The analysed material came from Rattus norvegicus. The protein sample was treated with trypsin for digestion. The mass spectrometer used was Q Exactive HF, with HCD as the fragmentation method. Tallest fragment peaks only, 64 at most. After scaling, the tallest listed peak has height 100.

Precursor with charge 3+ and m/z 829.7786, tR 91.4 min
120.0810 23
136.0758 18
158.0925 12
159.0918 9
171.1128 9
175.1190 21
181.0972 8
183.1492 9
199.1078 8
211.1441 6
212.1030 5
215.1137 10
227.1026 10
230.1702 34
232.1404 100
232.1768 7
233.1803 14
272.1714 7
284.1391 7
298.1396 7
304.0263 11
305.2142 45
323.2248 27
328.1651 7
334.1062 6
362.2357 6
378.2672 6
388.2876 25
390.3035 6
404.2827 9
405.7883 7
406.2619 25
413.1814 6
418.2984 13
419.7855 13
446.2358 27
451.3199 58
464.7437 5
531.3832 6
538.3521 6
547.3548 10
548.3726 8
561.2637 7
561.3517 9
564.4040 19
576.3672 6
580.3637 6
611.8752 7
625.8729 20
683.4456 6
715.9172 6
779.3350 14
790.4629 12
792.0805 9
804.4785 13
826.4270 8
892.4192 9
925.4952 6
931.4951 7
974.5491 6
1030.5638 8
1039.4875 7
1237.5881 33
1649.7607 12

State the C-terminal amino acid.
Arginine, R.

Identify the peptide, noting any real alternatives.
(+304.21)-TK(+304.21)PWEPTFLSMDVDGR - almost certain, 99%

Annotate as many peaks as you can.
232.1404 -> y2, 305.2142 -> cleaved tag, 1237.5881 -> y11, 446.2358 -> y4, 406.2619 -> b1, 120.0810 -> imm. F, 175.1190 -> y1, 625.8729 -> b5^2, 779.3350 -> y7, 419.7855 -> b2^2, 1649.7607 -> y14, 158.0925 -> y1-17, 215.1137 -> y2-17, 227.1026 -> internal-EP, 159.0918 -> imm. W, 892.4192 -> y8, 561.3517 -> b4^2, 171.1128 -> internal-PT-28, 181.0972 -> internal-PT-18, 199.1078 -> internal-PT, 1039.4875 -> y9, 284.1391 -> internal-PW, 561.2637 -> y5, 334.1062 -> internal-SMD, 715.9172 -> b7-18^2, 378.2672 -> a1, 413.1814 -> internal-PWE